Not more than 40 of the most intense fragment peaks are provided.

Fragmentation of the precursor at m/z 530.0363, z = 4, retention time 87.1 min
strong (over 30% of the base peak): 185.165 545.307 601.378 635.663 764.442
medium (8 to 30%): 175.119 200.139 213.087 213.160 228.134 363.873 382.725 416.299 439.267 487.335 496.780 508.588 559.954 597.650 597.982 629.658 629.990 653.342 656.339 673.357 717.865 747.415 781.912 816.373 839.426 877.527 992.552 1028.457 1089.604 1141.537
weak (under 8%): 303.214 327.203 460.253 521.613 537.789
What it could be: {"VINLDKESEPDIYNAIKR": "99%"}
PTMs: none | Explained intensity: 84% | Backbone bonds with an ion: 16 of 17 | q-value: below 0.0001 | Protein match: Phosphoenolpyruvate carboxykinase (ATP) (pckA, C0D045) | Stretches of unproven order: S8-E9
Assignments: 175.12: y1, 303.21: y2, 416.30: y3, 487.34: y4, 601.38: y5, 764.44: y6, 382.73: y6^2+, 877.53: y7, 439.27: y7^2+, 992.55: y8, 496.78: y8^2+, 1089.60: y9, 545.31: y9^2+, 363.87: y9^3+, 653.34: y11^2+, 717.87: y12^2+, 781.91: y13^2+, 521.61: y13^3+, 839.43: y14^2+, 559.95: y14^3+, 597.65: y15^3+, 635.66: y16^3+, 673.36: y17^3+, 213.16: b2, 327.20: b3, 200.14: y3-NH3^2+, 747.42: y6-NH3, 185.17: a2, 213.09: int PD, 228.13: int IN, 597.98: y15^3+ isotope

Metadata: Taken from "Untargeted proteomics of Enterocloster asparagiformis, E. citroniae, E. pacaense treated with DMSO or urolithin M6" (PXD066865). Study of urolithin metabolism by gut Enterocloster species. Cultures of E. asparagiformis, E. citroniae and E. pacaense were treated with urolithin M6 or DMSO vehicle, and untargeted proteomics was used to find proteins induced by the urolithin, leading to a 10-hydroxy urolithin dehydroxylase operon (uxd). Experimental condition: material: cell lysate; treatment: vehicle (DMSO); time: 4 h. Proteins were cut into peptides with trypsin. The instrument used was Orbitrap Fusion.